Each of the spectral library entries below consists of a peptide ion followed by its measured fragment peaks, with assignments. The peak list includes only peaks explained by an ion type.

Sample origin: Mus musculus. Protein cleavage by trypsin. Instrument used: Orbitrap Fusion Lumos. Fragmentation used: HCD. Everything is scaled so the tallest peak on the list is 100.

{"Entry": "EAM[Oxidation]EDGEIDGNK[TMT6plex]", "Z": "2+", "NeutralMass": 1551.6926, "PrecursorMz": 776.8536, "mz": [173.055,173.092,183.076,187.071,201.087,219.079,230.170,245.077,249.090,259.075,277.085,284.088,284.124,302.098,330.112,348.122,374.102,376.276,392.112,431.142,449.134,459.154,463.150,473.292,490.318,547.340,574.182,585.215,631.203,644.357,645.341,649.213,662.367,714.257,757.438,760.249,886.483,904.493,943.505,961.515,1058.528,1076.541,1187.574,1205.583], "I": [1,2,2,3,3,3,17,1,2,3,15,1,6,4,46,10,5,14,9,2,3,5,1,2,9,75,5,3,3,6,11,1,100,3,2,2,4,8,5,23,3,18,4,10], "assignment": ["int(DG)","a2","b2-H2O","int(GE)","b2","int(AM[Oxidation])","cleaved tag","int(ED)","int(M[Oxidation]E-CO)","int(M[Oxidation]E-H2O)","int(M[Oxidation]E)","int(EDG-H2O)","b3-CH4SO","int(EDG)","b3-H2O","b3","int(M[Oxidation]ED-H2O)","y1","int(M[Oxidation]ED)","int(EDGE)","int(M[Oxidation]EDG)","b4-H2O","int(AM[Oxidation]ED)","y2-NH3","y2","y3","b5-H2O","b6-CH4SO","b6-H2O","y4-H2O","y4-NH3","b6","y4","b7-CH4SO","y5-H2O","b7-H2O","y6-H2O","y6","y7-H2O","y7","y8-H2O","y8","y9-H2O","y9"]}
Conf.: 99%